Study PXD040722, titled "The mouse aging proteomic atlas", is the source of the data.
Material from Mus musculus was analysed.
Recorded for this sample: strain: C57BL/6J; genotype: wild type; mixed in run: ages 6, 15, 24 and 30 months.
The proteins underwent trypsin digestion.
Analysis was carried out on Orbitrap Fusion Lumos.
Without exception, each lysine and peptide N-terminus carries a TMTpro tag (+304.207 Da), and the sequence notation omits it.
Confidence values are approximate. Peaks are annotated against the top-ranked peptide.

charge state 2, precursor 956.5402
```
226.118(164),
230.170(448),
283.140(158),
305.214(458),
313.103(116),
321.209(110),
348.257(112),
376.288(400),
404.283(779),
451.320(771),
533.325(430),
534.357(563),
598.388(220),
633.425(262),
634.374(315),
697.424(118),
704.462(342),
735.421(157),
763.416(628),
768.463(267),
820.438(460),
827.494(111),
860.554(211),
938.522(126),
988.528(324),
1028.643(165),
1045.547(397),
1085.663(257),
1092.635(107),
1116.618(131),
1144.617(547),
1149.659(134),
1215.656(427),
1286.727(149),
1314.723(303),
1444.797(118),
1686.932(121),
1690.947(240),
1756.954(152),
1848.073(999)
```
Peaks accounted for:
| m/z | ion |
|---|---|
| 404.283 | b1 |
| 451.320 | y1 |
| 763.416 | b4 |
| 534.357 | y2-CH4SO |
| 1144.617 | b9 |
| 820.438 | b5 |
| 305.214 | cleaved tag |
| 533.325 | b2 |
| 1215.656 | b10 |
| 376.288 | a1 |
| 1045.547 | b8 |
| 704.462 | y4-CH4SO |
| 988.528 | b7 |
| 634.374 | b3 |
| 1314.723 | b11 |
| 768.463 | y4 |
| 633.425 | y3-CH4SO |
| 1085.663 | y9-CH4SO |
| 860.554 | y6-CH4SO |
| 1028.643 | y8-CH4SO |
| 226.118 | internal GPA |
| 283.140 | internal GPAG |
| 735.421 | a4 |
| 1286.727 | a11 |
| 1149.659 | y9 |
| 1116.618 | a9 |
| 697.424 | y3 |
| 1444.797 | y12-CH4SO |
| 1092.635 | y8 |
Proposed peptide: VETEGPAGVAVM[+15.9949]K
Chance of being right: 99%
Other candidates: nothing close
Formula: C71[13C]14H144N16[15N]4O26S; Theoretical neutral mass: 1911.0632 Da; Error: +1.4 ppm; Share of listed intensity explained: 78%; Protein match: Enoyl-CoA delta isomerase 1, mitochondrial (Eci1, P42125); Position in protein: 36-48; Species: Mus musculus; Precursor neutral mass: 1911.066 Da; Order taken from the database: P6-A7